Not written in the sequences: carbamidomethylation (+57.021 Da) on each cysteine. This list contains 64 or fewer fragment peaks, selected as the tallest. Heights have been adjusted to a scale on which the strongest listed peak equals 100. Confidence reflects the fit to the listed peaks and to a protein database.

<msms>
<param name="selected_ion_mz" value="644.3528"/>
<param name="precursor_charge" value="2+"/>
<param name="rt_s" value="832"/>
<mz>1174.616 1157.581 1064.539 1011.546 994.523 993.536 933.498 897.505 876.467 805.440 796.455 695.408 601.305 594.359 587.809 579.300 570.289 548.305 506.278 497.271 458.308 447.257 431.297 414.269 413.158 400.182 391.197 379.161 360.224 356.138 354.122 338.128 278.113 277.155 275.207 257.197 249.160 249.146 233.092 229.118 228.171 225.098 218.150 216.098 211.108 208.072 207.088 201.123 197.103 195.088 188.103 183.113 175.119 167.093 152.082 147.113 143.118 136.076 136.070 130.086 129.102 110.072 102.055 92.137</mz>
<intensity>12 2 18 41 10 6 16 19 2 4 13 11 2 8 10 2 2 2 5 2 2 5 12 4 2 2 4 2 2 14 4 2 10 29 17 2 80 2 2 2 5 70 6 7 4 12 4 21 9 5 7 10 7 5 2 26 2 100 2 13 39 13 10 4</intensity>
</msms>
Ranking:
1) IYNTTTYGVKK (99%)
Molecular formula: C59H94N14O18
Precursor error: +3.1 ppm
Bond coverage: 9 of 10
Order taken from the database: G8-V9
What each peak is:
| m/z | ion |
|---|---|
| 147.113 | y1 |
| 275.207 | y2 |
| 431.297 | y4 |
| 594.359 | y5 |
| 695.408 | y6 |
| 796.455 | y7 |
| 897.505 | y8 |
| 1011.546 | y9 |
| 506.278 | y9^2+ |
| 1174.616 | y10 |
| 587.809 | y10^2+ |
| 277.155 | b2 |
| 391.197 | b3 |
| 129.102 | y1-H2O |
| 130.086 | y1-NH3 |
| 257.197 | y2-H2O |
| 414.269 | y4-NH3 |
| 993.536 | y9-H2O |
| 994.523 | y9-NH3 |
| 497.271 | y9-H2O^2+ |
| 1157.581 | y10-NH3 |
| 579.300 | y10-NH3^2+ |
| 249.160 | a2 |
| 188.103 | internal-NT-CO |
| 216.098 | internal-NT |
| 228.171 | internal-VK |
| 278.113 | internal-YN |
| 379.161 | internal-YNT |
| 136.076 | Imm-Y |
Another precursor seems to contribute: SHMGAGSITSNVK, charge 2, m/z 644.82; its peaks: b2 225.098, b3 356.138, y3 360.224, b4 413.158, y4 447.257, y5 548.305, y8 805.440, y10 933.498, y11 1064.539

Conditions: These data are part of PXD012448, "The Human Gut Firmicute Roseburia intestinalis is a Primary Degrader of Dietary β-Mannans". Organism: Roseburia intestinalis L1-82. Experimental condition: strain: L1-82; genome: PRJNA30005; medium: YCFA with 0.5% acetylated galactoglucomannan; time: mid-exponential phase. Cleavage enzyme: trypsin. Mass spectrometer: Q Exactive. Fragmentation method: HCD.